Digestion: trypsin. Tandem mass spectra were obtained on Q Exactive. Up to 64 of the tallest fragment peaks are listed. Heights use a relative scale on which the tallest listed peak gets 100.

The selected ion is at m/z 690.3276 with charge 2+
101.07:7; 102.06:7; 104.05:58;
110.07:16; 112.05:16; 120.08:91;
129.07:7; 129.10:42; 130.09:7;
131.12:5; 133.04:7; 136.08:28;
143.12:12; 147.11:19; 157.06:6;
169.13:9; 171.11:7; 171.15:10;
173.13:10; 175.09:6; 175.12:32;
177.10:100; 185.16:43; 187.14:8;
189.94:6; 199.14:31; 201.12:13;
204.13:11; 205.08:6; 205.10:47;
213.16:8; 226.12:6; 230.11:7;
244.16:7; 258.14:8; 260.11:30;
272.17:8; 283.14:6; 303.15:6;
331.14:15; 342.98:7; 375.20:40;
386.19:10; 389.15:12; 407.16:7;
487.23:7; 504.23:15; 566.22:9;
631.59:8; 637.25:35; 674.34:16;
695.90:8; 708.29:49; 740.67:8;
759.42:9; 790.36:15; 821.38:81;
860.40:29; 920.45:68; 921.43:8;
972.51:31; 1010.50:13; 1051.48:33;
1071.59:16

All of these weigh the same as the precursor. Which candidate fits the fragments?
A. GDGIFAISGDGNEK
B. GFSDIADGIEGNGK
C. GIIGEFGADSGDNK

B, sequence GFSDIADGIEGNGK. Per candidate, the matched b and y ions number 2 for A, 8 for B and 4 for C.

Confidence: 0.99
What each peak is:
177.10 a2
120.08 immonium F
205.10 b2
129.10 y1-18
375.20 y4
860.40 y9
147.11 y1
674.34 y7
504.23 y5
389.15 b4-18
204.13 y2
386.19 y8-18^2
102.06 immonium E
407.16 b4
130.09 y1-17
Likely also present: AGMAMVLAAC[Carbamidomethyl]C[Carbamidomethyl]AR [z=2] - b2 129.07, y1 175.12, b3 260.11, b4 331.14, y4 566.22, y5 637.25, y6 708.29, y7 821.38, y8 920.45, y9 1051.48